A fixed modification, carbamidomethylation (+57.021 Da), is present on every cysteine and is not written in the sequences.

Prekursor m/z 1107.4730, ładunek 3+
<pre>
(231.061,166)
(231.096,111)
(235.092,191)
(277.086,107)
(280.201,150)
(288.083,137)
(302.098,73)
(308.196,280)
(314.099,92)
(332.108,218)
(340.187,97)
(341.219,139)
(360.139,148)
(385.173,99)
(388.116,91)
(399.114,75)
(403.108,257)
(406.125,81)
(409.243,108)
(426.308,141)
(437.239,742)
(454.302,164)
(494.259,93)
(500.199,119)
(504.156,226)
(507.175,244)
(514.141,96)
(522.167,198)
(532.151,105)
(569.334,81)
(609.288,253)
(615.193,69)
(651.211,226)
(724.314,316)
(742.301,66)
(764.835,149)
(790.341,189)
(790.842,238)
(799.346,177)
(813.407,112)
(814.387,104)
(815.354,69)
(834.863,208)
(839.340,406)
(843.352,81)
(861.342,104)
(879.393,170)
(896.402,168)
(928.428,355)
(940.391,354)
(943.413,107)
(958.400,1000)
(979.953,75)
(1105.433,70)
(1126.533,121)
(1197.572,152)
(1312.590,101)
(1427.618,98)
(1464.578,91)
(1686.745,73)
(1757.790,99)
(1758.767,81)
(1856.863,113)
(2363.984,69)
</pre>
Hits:
* LGLGIDEDDPTADDTSAAVTEEM[Oxidation]PPLEGDDDT - 99%
Mods: oxidation on M23; Bonds covered: 18 of 31; Protein: Heat shock protein HSP 90-alpha (HSP90AA1, P07900); Protein positions: 694-725; Order not shown by the fragments: L1-G4, E7-D8, P10-T11, T15-A17, T20-E22, P25-L26, G28-D30, D31-T32
Annotation:
- 958.400: y(9)
- 437.239: internal PPLE
- 928.428: b(9)
- 940.391: y(9)-H2O
- 308.196: internal PPL
- 403.108: internal GDDD
- 609.288: internal PPLEGD
- 507.175: internal TEEM[Oxidation]
- 504.156: y(5)-H2O
- 651.211: y(6)
- 332.108: y(3)-H2O
- 522.167: y(5)
- 235.092: y(2)
- 231.061: internal DD
- 454.302: b(5)
- 1197.572: b(12)
- 360.139: internal TEE
- 426.308: a(5)
- 341.219: b(4)
- 288.083: internal GDD
- 1126.533: b(11)
- 500.199: internal PTADD
- 1856.863: b(19)
- 813.407: b(8)
- 231.096: internal TE
- 277.086: internal EM[Oxidation]
- 861.342: y(8)
- 1312.590: b(13)
- 1757.790: b(18)
- 385.173: internal DPTA
- 1427.618: b(14)
- 340.187: internal PLE
- 494.259: internal PPLEG
- 1464.578: y(13)
- 569.334: b(6)
- 843.352: y(8)-H2O
- 1686.745: b(17)
- 302.098: internal ADD
- 1105.433: y(10)

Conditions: The analysed material came from Homo sapiens. Sample details: method: SILAC-SPROX, Q Exactive; silac mixed cell lines: MCF-7 and MDA-MB-231. The peptide ions were fragmented by HCD.